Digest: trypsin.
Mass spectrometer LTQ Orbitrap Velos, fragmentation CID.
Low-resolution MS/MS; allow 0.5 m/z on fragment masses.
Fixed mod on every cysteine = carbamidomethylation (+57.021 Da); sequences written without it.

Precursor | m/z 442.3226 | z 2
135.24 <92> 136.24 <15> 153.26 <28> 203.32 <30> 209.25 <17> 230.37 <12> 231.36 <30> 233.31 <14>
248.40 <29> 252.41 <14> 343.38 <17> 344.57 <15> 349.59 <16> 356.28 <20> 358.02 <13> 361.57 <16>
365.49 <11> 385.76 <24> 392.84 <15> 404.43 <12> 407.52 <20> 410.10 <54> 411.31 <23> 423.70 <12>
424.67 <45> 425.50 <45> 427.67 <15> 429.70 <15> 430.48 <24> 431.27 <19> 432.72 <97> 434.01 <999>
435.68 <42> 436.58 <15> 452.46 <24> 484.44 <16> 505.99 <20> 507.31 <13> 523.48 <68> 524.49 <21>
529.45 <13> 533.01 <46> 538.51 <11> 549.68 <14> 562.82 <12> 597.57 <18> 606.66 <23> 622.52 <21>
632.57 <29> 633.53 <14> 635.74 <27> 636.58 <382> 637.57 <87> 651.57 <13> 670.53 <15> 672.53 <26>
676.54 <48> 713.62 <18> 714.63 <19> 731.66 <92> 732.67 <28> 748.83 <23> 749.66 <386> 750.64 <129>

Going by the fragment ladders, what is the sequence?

With m/z 442.3226 and charge 2+, the precursor has a neutral mass of 882.631 Da.

y-ion series, C-terminus onward, starting at 19.018 (water plus a proton):
y? 153.26: +134.24 = an unassigned stretch
y? 452.46: +299.20 = a mass that would fit L/I + W
y? 523.48: +71.02 = A
y? 636.58: +113.10 = L/I
y? 749.66: +113.08 = L/I
What remains between the final y ion and the whole peptide (MH+)? 133.98 = an unassigned stretch

b ladder (N-terminus first), start = proton (1.007):
b2 248.40: +247.39 = a mass that would fit C(+57.02) + S
b? 632.57: +384.17 = an unassigned stretch
b? 731.66: +99.09 = V
The gap from the last b ion to the whole peptide (MH+, less water) is 133.97, which corresponds to an unassigned stretch

Between the cleavages of b 632.57 and y 452.46, by the precursor mass: 200.38 = a mass that would fit A + E, or L/I + S, or T + V

Together the steps give (133.98 Da)LLA(200.38 Da)V(134.24 Da), with each open stretch written as its mass. L is written for L/I.

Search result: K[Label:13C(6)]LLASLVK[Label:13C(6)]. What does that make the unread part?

Gap 133.98 -> K[Label:13C(6)] (134.115)
Gap 200.38 -> SL (200.116)
Gap 134.24 -> K[Label:13C(6)] (134.115)
The peptide's calculated mass is 882.630 Da.

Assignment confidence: 99%
Fragment annotation:
135.24: y1-H2O
153.26: y1
231.36: b2-NH3
248.40: b2
452.46: y4
523.48: y5
524.49: y5+i
632.57: b6
633.53: b6+i
636.58: y6
637.57: y6+i
731.66: b7
749.66: y7
750.64: y7+i